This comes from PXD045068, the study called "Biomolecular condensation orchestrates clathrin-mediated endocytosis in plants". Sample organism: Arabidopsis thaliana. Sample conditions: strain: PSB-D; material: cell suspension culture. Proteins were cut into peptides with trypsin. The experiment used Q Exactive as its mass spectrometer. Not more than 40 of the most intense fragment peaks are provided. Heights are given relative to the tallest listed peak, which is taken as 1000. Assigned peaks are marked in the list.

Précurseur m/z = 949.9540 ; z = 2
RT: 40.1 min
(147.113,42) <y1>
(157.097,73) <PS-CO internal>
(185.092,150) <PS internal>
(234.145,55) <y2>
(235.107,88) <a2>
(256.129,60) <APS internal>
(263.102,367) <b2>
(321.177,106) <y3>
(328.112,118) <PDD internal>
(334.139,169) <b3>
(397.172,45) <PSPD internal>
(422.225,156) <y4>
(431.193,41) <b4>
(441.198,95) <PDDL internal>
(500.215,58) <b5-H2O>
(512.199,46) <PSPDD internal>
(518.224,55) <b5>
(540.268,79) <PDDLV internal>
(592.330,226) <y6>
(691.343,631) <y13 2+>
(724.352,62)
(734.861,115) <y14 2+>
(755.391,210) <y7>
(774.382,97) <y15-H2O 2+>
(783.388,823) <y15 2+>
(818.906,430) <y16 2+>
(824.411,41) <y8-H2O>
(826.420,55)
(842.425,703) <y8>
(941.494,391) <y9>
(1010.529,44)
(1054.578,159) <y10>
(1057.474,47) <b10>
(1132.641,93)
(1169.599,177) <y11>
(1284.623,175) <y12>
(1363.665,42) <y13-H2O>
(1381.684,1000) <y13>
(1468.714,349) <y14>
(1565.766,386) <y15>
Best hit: FDAPSPDDLVSYGLTSSK
Confidence: 99%
Formula: C84H127N19O31 | Error: -0.6 ppm | Bond coverage: 15 of 17 | Order not shown by the fragments: F1-D2, G13-L14